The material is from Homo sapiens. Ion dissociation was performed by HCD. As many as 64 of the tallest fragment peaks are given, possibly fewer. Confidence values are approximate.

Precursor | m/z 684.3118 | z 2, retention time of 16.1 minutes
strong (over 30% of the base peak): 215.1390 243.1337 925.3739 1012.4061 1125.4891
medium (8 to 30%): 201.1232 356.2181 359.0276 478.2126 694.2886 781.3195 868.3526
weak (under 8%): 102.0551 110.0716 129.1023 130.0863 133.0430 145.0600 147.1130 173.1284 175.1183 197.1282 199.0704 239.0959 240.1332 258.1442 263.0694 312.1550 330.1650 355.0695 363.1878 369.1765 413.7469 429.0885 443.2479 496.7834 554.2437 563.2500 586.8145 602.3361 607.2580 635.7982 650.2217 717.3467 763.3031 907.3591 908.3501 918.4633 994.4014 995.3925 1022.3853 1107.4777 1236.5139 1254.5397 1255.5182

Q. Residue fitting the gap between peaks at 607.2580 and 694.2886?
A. Subtraction gives 87.0306, which matches the residue mass of serine (S) (87.0320).

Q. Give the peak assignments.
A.
imm E 102.0551
y1-H2O 129.1023
y1-NH3 130.0863
internal SG 145.0600
y1 147.1130
internal LS-CO 173.1284
internal LS 201.1232
a2 215.1390
b2 243.1337
y2-H2O 258.1442
internal ELS-H2O 312.1550
internal ELS 330.1650
b3 356.2181
y3 363.1878
b4 443.2479
y4 478.2126
y11-H2O 2+ 554.2437
y11 2+ 563.2500
y5 607.2580
y6 694.2886
y7-H2O 763.3031
y7 781.3195
y8 868.3526
y9-H2O 907.3591
y9-NH3 908.3501
y9 925.3739
y10-H2O 994.4014
y10 1012.4061
y11-H2O 1107.4777
y11 1125.4891
y12-H2O 1236.5139
y12 1254.5397

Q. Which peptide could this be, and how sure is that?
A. {"LELSGSSSEDSEK": "confident, 99%"}